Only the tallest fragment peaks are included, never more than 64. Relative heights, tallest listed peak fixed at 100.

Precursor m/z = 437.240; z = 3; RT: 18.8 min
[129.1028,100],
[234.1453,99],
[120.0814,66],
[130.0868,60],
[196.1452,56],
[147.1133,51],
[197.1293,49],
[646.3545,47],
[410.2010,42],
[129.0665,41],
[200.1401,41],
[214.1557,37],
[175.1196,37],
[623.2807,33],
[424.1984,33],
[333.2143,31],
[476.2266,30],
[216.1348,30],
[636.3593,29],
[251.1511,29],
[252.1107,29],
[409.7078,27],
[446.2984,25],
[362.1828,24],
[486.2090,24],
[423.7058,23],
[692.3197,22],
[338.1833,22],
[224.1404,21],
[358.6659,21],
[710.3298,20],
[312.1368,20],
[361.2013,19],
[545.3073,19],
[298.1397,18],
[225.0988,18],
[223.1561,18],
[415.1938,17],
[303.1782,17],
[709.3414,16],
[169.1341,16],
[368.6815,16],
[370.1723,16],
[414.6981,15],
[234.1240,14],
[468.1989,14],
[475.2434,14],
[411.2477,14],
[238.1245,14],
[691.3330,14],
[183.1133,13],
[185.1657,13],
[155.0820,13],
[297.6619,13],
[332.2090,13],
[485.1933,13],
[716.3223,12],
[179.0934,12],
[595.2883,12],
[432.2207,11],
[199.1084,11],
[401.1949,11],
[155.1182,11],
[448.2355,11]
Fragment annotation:
147.1133  y1 +K
234.1453  y2 +S
333.2143  y3 +V
446.2984  y4 +L
129.1028  y1-18
130.0868  y1-17
216.1348  y2-18
224.1404  b2-18
361.2013  b3-18
362.1828  b3-17
475.2434  b4-18
476.2266  b4-17
238.1245  b4-18^2
709.3414  b6-18
710.3298  b6-17
423.7058  b7-18^2
424.1984  b7-17^2
214.1557  a2
338.1833  int(SHL)
486.2090  int(HNFS)
120.0814  Imm-F
Sequence: QIHNFSHLVSK, 90%
Mods: none
Formula: C59H92N18O16
Intensity explained: 45%
Bond coverage: 4 of 10
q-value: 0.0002
Precursor neutral mass: 1308.698 Da
Stretches of unproven order: Q1-H7

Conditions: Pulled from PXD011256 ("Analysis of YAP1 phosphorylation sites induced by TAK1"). The sample was prepared from Homo sapiens. Conditions of this sample: strain: HEK293T; material: cells; genotype: Flag-YAP with HA-TAK1 overexpression; extract: anti-Flag immunoprecipitate (YAP). The digesting enzyme was trypsin. Fragmentation by HCD; spectra measured on LTQ Orbitrap Elite.